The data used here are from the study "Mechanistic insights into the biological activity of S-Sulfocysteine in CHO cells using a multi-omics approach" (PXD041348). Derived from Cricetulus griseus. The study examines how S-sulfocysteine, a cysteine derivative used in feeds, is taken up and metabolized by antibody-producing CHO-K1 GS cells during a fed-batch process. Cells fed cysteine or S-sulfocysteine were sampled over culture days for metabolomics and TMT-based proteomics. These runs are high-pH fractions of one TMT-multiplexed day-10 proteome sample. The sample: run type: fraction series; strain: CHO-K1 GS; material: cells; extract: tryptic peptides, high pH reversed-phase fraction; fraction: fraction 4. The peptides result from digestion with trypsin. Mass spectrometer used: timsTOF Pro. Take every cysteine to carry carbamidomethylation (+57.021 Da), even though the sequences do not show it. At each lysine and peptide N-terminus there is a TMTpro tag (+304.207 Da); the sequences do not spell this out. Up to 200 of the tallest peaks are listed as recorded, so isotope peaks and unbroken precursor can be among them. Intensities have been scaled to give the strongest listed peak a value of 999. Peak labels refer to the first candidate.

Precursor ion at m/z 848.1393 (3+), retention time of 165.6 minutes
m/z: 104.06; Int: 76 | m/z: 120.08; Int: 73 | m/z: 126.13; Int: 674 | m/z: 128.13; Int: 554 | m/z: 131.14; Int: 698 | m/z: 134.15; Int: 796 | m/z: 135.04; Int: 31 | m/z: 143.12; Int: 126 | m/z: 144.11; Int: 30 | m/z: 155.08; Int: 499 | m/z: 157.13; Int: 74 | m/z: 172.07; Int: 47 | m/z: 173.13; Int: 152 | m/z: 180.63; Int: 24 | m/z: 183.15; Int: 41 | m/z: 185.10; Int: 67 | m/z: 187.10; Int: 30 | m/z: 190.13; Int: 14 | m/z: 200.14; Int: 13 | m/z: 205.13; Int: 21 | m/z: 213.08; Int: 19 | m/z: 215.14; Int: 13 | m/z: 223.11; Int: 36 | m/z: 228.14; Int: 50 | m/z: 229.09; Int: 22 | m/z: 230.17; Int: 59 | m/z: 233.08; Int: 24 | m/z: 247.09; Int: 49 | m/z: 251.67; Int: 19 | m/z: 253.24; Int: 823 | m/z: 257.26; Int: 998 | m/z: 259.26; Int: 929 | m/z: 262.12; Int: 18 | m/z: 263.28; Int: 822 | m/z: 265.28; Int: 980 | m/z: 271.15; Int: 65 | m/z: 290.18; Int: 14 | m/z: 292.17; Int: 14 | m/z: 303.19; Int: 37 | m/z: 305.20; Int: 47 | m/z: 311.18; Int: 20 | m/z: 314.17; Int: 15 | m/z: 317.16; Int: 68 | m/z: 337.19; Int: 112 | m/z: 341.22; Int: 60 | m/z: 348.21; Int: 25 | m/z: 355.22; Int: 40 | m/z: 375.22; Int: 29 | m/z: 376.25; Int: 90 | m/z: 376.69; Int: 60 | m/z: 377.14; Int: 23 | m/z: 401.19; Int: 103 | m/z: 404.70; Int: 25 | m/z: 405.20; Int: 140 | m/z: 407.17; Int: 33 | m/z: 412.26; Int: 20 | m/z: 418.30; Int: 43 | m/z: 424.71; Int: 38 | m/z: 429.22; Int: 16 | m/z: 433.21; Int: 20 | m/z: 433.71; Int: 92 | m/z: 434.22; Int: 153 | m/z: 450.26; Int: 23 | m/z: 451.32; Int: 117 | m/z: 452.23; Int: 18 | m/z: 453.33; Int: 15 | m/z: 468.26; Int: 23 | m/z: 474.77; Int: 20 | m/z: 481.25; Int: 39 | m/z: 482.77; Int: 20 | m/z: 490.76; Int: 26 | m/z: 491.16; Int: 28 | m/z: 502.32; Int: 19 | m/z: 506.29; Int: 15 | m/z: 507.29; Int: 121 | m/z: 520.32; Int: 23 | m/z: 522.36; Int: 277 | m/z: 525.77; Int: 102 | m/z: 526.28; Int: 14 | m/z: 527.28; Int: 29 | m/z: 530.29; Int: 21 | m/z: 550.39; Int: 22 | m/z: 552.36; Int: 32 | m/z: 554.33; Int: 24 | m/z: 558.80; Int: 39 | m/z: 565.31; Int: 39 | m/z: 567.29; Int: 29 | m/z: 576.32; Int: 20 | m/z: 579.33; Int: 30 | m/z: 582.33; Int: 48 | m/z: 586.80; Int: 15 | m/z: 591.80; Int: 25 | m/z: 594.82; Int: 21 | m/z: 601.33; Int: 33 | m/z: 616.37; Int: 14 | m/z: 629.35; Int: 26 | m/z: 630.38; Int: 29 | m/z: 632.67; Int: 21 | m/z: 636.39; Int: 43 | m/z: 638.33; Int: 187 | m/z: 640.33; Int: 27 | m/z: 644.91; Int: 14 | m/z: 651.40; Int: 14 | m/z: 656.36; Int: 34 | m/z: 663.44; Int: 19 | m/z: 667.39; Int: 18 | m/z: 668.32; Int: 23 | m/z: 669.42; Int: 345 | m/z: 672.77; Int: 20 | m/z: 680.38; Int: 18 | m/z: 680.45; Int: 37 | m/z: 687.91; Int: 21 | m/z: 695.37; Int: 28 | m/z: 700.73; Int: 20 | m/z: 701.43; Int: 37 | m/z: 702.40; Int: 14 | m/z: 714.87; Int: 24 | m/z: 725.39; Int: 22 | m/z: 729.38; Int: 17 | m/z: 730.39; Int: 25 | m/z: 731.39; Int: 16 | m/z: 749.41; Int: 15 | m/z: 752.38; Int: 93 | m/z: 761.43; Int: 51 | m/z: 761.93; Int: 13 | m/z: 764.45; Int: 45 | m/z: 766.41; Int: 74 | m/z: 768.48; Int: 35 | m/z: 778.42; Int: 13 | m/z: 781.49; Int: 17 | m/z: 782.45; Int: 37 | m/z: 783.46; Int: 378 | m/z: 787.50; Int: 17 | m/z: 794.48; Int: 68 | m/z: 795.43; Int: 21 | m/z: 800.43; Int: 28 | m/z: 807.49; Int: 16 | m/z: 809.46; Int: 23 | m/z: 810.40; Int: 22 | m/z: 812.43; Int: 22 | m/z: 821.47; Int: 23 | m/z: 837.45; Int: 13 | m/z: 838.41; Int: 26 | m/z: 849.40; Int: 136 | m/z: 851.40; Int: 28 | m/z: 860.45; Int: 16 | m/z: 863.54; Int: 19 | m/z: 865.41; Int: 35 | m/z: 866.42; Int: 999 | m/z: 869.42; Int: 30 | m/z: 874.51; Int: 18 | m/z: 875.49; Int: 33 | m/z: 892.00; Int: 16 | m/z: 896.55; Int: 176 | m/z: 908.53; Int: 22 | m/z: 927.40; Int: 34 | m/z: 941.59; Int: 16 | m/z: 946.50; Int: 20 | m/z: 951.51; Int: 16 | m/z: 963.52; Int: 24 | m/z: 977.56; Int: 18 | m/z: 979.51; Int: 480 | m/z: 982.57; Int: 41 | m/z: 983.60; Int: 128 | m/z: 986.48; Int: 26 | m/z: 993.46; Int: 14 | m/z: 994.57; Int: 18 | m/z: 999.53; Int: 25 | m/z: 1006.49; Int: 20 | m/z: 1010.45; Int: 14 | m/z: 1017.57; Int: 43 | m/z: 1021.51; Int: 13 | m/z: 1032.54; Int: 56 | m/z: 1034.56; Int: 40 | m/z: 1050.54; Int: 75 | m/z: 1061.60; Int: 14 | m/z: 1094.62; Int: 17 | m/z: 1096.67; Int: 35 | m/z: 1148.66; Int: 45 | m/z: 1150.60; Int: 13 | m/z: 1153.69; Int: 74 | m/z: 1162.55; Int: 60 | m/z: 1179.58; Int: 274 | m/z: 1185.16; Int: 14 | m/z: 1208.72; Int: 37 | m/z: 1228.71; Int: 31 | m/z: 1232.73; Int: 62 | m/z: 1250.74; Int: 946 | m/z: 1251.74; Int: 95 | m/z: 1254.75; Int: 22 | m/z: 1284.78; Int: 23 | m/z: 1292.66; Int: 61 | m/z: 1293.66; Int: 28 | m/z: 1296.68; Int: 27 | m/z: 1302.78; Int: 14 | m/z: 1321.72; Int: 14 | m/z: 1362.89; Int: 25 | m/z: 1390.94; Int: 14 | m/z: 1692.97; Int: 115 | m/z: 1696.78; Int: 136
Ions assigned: 451.32 -> y1, 522.36 -> y2, 669.42 -> y3, 783.46 -> y4, 896.55 -> y5, 1096.67 -> y7, 1153.69 -> y8, 1250.74 -> y9, 782.45 -> y12^2, 376.25 -> b1, 507.29 -> b2, 638.33 -> b3, 752.38 -> b4, 866.42 -> b6, 979.51 -> b7, 1050.54 -> b8, 1179.58 -> b9, 1292.66 -> b10, 1232.73 -> y9-18, 1162.55 -> b9-17, 951.51 -> a7, 228.14 -> int GGL, 582.33 -> int PGLSIN, 120.08 -> immonium F, 126.13 -> reporter, 128.13 -> reporter, 131.14 -> reporter, 134.15 -> reporter, 1251.74 -> y9 iso1, 1293.66 -> b10 iso1
Likeliest peptide: AMMNGGLAEIPGLSINFAK [99%]
Mods: only the fixed ones | Theoretical neutral mass: 2541.3944 Da | Precursor mass error: +0.6 ppm | Intensity explained: 42% | Bond coverage: 16 of 18 | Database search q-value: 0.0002 | Order not fixed by the main ion series: L13-S14